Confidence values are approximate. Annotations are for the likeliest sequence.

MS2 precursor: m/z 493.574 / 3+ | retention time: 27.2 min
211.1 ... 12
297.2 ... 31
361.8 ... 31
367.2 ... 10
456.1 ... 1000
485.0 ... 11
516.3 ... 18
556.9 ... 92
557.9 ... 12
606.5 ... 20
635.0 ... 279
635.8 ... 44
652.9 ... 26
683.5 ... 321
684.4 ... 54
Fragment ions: y4^2 (297.2), y5^2 (361.8), y9^2 (556.9), y10^2 (606.5), y11^2 (635.0), y12^2 (683.5), y12^3 (456.1), b2 (211.1), b4 (367.2), b12^2 (652.9)
Putative IDs:
#1 IPGVMGSDEFRDR - 99%
Modified residues: none
Monoisotopic mass: 1477.6984 Da
Share of listed intensity explained: 93%
Organism: Mycobacterium tuberculosis
Order not shown by the fragments: M5-D8, F10-D12

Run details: The sample was prepared from Mycobacterium tuberculosis variant bovis BCG. The proteomes of membrane vesicles (extracellular vesicles) from Mycobacterium bovis BCG were compared between two culture conditions: static culture in Sauton's medium, used for vaccine production, and planktonic culture in Mueller-Hinton II broth. Two samples came from each condition. Sample conditions: strain: BCG; material: membrane vesicles; extract: SDS-PAGE in-gel tryptic digest. Protease: trypsin. MS/MS acquired on LTQ Orbitrap Velos Pro. Fragments were measured at unit resolution, so match them within 0.5 m/z.